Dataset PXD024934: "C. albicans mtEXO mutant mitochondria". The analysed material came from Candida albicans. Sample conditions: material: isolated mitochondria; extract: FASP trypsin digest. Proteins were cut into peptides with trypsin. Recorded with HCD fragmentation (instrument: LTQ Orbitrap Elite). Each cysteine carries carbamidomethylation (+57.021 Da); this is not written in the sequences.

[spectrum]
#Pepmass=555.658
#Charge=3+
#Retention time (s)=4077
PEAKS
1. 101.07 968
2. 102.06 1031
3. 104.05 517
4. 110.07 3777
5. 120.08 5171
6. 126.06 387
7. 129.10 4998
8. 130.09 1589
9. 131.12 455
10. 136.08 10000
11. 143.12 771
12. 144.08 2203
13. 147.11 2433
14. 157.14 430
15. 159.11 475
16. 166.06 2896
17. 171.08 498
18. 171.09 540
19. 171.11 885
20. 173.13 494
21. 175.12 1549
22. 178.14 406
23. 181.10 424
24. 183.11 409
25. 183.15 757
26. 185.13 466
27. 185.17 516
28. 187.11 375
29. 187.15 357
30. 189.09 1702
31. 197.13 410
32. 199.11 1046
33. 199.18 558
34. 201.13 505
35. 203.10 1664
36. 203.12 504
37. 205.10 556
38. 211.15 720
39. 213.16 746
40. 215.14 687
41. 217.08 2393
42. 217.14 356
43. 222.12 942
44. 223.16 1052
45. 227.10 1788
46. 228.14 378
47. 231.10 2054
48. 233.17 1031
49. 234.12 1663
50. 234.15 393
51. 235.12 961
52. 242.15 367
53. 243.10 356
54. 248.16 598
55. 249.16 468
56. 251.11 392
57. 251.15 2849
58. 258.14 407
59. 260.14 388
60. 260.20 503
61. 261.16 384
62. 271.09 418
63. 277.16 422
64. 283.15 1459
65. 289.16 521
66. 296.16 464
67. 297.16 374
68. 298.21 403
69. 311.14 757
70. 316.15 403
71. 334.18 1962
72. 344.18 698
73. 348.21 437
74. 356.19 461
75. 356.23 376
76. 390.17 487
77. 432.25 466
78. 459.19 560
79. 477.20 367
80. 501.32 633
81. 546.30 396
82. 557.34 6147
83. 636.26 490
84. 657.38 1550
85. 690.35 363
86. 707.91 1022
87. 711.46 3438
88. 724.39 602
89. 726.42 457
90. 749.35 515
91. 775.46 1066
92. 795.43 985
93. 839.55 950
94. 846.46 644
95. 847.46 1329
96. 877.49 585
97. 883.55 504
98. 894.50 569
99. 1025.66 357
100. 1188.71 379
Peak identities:
ion	m/z
y1	175.12
y4	501.32
y6	711.46
y6++	356.23
y7	839.55
y9	1025.66
y10	1188.71
y12++	707.91
b2	251.15
b3	348.21
a2	223.16
int(PEY)	390.17
imm E	102.06
imm H	110.07
imm Y	136.08
Proposed sequence: IHPEYSVKPLLNVR [99%]
PTMs: none
Calculated mass: 1663.9410 Da
Bond coverage: 8 of 13
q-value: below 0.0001
Precursor neutral mass: 1663.952 Da
Apparently also in the isolation window: SEVATTDFLK, 2+, precursor 555.79. Ions: y1 147.11, b2 217.08, y2 260.20, b3 316.15, y6 724.39, y7 795.43, y8 894.50